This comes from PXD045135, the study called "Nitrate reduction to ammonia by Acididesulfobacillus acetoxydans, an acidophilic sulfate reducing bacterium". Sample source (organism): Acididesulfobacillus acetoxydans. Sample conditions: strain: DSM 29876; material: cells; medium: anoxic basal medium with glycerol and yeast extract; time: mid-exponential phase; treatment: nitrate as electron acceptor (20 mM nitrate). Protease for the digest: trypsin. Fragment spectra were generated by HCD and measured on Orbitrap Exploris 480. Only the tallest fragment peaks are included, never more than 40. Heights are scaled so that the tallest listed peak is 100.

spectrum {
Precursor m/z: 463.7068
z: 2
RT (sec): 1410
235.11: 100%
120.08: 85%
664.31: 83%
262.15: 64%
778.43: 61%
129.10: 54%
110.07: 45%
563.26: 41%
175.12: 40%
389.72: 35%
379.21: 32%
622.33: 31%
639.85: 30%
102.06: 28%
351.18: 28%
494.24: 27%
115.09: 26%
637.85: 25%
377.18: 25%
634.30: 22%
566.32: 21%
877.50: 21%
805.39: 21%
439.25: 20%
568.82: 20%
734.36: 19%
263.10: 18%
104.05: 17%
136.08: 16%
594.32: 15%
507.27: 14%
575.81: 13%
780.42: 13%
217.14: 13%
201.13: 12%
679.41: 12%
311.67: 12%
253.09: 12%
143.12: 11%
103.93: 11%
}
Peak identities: y_1+ +R 175.12; y_2+ +S 262.15; y_3+ +D 377.18; y_4+ +W 563.26; y_5+ +T 664.31; b_2+ +DF 263.10; a_2+ 235.11; imm. F 120.08
Assignment: DFTWDSR
Estimated confidence: very high
Explained intensity: 38% | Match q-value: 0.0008 | Source protein: Alpha-glucosidase 2 (DEACI_0580, A0A8S0W849) | Order taken from the database: D1-F2